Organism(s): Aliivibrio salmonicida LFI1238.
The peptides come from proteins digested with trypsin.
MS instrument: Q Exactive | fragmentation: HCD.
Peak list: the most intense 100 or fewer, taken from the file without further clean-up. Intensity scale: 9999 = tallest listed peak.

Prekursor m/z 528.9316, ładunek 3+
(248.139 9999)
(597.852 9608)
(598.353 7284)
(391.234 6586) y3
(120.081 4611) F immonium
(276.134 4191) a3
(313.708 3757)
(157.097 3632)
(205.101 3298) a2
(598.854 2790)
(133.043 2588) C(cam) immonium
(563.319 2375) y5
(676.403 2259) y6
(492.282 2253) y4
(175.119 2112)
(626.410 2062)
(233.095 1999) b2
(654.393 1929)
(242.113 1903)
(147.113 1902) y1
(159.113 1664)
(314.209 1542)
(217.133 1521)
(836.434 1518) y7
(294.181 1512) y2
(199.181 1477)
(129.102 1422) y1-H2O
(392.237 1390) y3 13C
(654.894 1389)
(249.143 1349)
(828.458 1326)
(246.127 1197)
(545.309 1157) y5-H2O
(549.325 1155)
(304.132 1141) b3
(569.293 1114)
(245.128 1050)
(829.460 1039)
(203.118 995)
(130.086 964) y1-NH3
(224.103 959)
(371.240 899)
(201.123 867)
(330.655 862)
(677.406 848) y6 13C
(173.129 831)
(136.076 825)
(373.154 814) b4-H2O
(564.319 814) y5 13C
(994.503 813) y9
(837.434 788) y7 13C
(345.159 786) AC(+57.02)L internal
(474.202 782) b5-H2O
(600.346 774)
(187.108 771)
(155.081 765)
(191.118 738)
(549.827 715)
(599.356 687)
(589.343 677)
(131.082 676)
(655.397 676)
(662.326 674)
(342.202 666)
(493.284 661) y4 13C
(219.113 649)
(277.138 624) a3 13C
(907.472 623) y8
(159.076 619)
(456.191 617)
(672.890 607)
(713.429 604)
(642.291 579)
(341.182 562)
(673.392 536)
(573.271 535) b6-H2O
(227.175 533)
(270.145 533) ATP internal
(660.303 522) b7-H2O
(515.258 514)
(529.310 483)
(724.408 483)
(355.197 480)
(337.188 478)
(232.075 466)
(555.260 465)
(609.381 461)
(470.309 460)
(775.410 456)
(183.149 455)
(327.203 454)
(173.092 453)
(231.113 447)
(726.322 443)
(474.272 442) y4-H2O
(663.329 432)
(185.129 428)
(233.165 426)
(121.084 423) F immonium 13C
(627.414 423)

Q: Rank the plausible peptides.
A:
1) TMASTVSAC(+57.02)LATPFK (99%)
Likely also present: ILDLASPIGR/2 at m/z 527.82, with y1 = 175.119 | b2 = 227.175 | b3 = 342.202 | y5 = 529.310 | y6 = 600.346 | y7 = 713.429 | y8 = 828.458